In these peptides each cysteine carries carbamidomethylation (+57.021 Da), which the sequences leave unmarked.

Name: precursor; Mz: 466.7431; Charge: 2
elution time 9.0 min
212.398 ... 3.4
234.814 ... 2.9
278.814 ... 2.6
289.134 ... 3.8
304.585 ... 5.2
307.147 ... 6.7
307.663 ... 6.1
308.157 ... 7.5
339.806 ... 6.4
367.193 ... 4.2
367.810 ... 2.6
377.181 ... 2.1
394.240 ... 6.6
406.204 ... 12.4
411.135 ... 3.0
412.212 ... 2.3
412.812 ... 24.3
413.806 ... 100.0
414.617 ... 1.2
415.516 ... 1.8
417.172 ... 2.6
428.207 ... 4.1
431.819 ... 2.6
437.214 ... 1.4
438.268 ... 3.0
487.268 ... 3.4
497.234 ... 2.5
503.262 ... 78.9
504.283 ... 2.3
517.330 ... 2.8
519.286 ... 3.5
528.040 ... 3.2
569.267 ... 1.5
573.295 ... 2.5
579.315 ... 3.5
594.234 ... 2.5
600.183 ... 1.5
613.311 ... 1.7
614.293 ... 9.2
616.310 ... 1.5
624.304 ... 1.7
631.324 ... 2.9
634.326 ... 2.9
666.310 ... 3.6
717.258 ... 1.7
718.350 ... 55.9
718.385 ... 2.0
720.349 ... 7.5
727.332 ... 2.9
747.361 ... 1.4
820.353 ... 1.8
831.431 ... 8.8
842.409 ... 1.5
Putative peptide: TLSQPVCK (99%)
Molecular formula: C39H69N11O13S | Calculated mass: 931.4797 Da | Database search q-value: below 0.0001 | Precursor neutral mass: 931.472 Da | Residues whose order the peaks leave open: C7-K8
Identified fragments: y2 (307.147), y3 (406.204), y4 (503.262), y5 (631.324), y6 (718.350), y7 (831.431), y5-NH3 (614.293), b4-H2O (412.212)

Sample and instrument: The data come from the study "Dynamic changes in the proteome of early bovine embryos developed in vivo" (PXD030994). The sample was obtained from Bos taurus. Embryo pools lysed, reduced, alkylated and Trypsin/LysC digested with PreOmics iST kit; one embryo-equivalent (~300 ng) on Aurora C18 nanoLC column, 120 min gradient, timsTOF Pro DDA-PASEF; spectral counting quantification. The sample: strain: Holstein (donor dams); material: pooled embryos; setting: developed in vivo; time: 8-12 cell stage. The protein sample was treated with trypsin for digestion. Analysis was carried out on timsTOF Pro.